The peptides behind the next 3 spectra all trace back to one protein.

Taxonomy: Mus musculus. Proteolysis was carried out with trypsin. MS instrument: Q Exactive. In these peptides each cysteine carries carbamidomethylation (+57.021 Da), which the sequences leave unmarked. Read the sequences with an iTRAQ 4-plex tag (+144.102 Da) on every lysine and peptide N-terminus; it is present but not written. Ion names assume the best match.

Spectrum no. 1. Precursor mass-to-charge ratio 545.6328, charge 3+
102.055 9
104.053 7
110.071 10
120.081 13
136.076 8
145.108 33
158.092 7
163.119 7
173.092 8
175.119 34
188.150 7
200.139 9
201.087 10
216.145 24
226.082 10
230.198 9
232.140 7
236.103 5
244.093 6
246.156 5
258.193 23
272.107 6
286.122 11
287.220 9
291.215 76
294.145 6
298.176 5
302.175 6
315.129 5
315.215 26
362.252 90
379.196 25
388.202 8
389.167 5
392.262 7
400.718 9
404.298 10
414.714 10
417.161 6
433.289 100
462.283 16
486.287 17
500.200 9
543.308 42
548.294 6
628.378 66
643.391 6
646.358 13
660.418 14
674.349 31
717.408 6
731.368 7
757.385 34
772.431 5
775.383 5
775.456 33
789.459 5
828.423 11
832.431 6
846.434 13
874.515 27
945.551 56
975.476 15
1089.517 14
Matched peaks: 291.215 (y1 +K), 362.252 (y2 +A), 433.289 (y3 +A), 660.418 (y5 +NL), 789.459 (y6 +E), 258.193 (b1 +L), 486.287 (b3 +PM), 543.308 (b4 +G), 674.349 (b5 +M), 846.434 (b7 +TA), 975.476 (b8 +E), 1089.517 (b9 +N), 643.391 (y5-NH3), 772.431 (y6-NH3), 757.385 (b6-H2O), 828.423 (b7-H2O), 230.198 (a1), 646.358 (a5), 173.092 (int. TA), 201.087 (int. AE), 226.082 (int. EN-H2O), 244.093 (int. EN), 286.122 (int. PMG), 315.129 (int. AEN), 417.161 (int. PMGM), 102.055 (Imm-E), 104.053 (Imm-M), 145.108 (cleaved tag)
Interpretation: LPMGMTAENLAAK 99%

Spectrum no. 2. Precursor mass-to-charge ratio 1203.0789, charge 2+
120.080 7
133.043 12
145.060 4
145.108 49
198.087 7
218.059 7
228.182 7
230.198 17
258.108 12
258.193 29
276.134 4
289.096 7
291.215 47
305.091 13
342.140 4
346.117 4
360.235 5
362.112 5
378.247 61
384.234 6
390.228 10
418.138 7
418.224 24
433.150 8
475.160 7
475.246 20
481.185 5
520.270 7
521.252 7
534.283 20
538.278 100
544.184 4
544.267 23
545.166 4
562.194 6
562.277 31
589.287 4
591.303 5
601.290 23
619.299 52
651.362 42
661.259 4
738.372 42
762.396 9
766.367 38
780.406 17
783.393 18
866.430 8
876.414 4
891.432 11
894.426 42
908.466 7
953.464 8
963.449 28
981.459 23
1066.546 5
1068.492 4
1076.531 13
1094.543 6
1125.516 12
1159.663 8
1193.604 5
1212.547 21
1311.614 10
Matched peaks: 291.215 (y1 +K), 378.247 (y2 +S), 538.278 (y3 +C), 651.362 (y4 +I), 780.406 (y5 +E), 908.466 (y6 +Q), 1068.492 (y7 +C), 1125.516 (y8 +G), 1212.547 (y9 +S), 1311.614 (y10 +V), 258.193 (b1 +L), 418.224 (b2 +C), 475.246 (b3 +G), 562.277 (b4 +S), 619.299 (b5 +G), 766.367 (b6 +F), 894.426 (b7 +Q), 981.459 (b8 +S), 1094.543 (b9 +I), 1193.604 (b10 +V), 360.235 (y2-H2O), 520.270 (y3-H2O), 521.252 (y3-NH3), 762.396 (y5-H2O), 891.432 (y6-NH3), 544.267 (b4-H2O), 601.290 (b5-H2O), 876.414 (b7-H2O), 963.449 (b8-H2O), 1076.531 (b9-H2O), 230.198 (a1), 390.228 (a2), 534.283 (a4), 591.303 (a5), 738.372 (a6), 866.430 (a7), 953.464 (a8), 1066.546 (a9), 145.060 (int. GS), 218.059 (int. CG), 258.108 (int. QE), 276.134 (int. FQ), 289.096 (int. CQ), 305.091 (int. CGS), 346.117 (int. GCQ), 362.112 (int. CGSG), 418.138 (int. CQE), 433.150 (int. SGCQ), 475.160 (int. GCQE), 120.080 (Imm-F), 133.043 (Imm-C(cam)), 145.108 (cleaved tag)
Interpretation: LCGSGFQSIVSGCQEICSK 99%

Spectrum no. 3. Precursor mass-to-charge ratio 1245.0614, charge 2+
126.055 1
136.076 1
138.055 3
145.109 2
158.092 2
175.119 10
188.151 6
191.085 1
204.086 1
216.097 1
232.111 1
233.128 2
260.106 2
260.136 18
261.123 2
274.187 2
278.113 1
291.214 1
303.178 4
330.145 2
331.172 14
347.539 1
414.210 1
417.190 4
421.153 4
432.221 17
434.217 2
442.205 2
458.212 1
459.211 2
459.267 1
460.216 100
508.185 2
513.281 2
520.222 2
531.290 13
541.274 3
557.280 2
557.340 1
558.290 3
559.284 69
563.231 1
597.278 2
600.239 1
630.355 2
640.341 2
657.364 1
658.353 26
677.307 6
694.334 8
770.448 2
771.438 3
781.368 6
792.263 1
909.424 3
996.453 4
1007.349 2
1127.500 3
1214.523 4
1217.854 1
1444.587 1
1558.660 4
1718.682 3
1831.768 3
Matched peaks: 175.119 (y1 +R), 274.187 (y2 +V), 434.217 (y3 +C), 597.278 (y4 +Y), 694.334 (y5 +P), 781.368 (y6 +S), 909.424 (y7 +Q), 996.453 (y8 +S), 1127.500 (y9 +M), 1214.523 (y10 +S), 1558.660 (y14), 1718.682 (y15 +C), 1831.768 (y16 +L), 260.136 (b1 +D), 331.172 (b2 +A), 460.216 (b3 +E), 559.284 (b4 +V), 658.353 (b5 +V), 771.438 (b6 +L), 158.092 (y1-NH3), 417.190 (y3-NH3), 677.307 (y5-NH3), 442.205 (b3-H2O), 541.274 (b4-H2O), 640.341 (b5-H2O), 303.178 (a2), 432.221 (a3), 531.290 (a4), 630.355 (a5), 216.097 (int. SQ), 232.111 (int. CV-CO), 233.128 (int. PY-CO), 260.106 (int. CV), 261.123 (int. PY), 421.153 (int. PYC), 508.185 (int. SPYC), 520.222 (int. PYCV), 136.076 (Imm-Y), 145.109 (cleaved tag)
Interpretation: DAEVVLCGGTESMSQSPYCVR 99%

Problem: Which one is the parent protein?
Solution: 3-ketoacyl-CoA thiolase, mitochondrial (Acaa2, Q8BWT1).

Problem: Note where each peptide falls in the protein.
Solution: LCGSGFQSIVSGCQEICSK (91-109), DAEVVLCGGTESMSQSPYCVR (110-130), LPMGMTAENLAAK (159-171).

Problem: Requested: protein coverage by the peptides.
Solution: 53 of 397 residues (13%).